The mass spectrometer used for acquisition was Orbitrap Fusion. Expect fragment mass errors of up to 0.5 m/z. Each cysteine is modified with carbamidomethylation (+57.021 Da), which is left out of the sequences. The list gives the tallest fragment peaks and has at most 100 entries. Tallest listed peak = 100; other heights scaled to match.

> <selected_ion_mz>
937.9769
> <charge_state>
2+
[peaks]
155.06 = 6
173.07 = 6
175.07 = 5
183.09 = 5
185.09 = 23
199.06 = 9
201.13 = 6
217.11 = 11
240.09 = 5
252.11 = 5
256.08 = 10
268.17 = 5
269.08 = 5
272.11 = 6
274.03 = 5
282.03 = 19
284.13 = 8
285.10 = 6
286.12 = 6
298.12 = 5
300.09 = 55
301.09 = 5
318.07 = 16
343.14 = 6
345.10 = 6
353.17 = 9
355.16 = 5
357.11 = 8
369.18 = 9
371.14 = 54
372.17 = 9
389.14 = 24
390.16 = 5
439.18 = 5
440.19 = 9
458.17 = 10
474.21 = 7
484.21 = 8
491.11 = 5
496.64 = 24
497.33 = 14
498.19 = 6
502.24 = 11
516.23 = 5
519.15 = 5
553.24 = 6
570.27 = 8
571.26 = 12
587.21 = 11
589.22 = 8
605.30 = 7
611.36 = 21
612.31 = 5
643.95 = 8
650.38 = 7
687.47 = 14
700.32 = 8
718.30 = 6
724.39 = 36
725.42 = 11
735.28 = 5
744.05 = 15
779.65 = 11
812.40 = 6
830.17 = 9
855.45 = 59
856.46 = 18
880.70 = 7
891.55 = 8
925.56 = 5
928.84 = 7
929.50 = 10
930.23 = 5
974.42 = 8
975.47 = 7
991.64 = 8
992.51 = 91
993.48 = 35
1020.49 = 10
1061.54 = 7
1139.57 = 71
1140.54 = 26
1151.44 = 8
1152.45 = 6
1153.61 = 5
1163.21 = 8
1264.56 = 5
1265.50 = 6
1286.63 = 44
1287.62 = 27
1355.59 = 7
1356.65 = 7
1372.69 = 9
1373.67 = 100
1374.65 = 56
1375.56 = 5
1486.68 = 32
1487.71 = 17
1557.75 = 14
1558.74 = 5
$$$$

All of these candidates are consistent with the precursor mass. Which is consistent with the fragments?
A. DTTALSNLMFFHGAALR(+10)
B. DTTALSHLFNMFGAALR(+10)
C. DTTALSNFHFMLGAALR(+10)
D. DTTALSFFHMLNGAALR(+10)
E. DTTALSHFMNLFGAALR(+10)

DTTALSFFHMLNGAALR(+10), choice D. b and y ions matched in the spectrum: 23 for A, 22 for B, 23 for C, 31 for D and 21 for E.

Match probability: 0.99
Fragment matches:
* 185.09 = y1
* 199.06 = b2-18
* 217.11 = b2
* 298.12 = y2
* 300.09 = b3-18
* 318.07 = b3
* 369.18 = y3
* 371.14 = b4-18
* 372.17 = b4-18 isotope
* 389.14 = b4
* 390.16 = b4 isotope
* 440.19 = y4
* 474.21 = a5
* 484.21 = b5-18
* 496.64 = y9^2+
* 497.33 = y5
* 498.19 = y5 isotope
* 502.24 = b5
* 570.27 = y10^2+
* 571.26 = b6-18
* 589.22 = b6
* 611.36 = y6
* 612.31 = y6 isotope
* 643.95 = y11^2+
* 687.47 = y12^2+
* 718.30 = b7-18
* 724.39 = y7
* 725.42 = y7 isotope
* 744.05 = y13^2+
* 779.65 = y14^2+
* 830.17 = y15^2+
* 855.45 = y8
* 856.46 = y8 isotope
* 992.51 = y9
* 993.48 = y9 isotope
* 1020.49 = b9
* 1139.57 = y10
* 1140.54 = y10 isotope
* 1151.44 = b10
* 1152.45 = b10 isotope
* 1264.56 = b11
* 1286.63 = y11
* 1287.62 = y11 isotope
* 1355.59 = y12-18
* 1356.65 = y12-17
* 1373.67 = y12
* 1374.65 = y12 isotope
* 1486.68 = y13
* 1487.71 = y13 isotope
* 1557.75 = y14
* 1558.74 = y14 isotope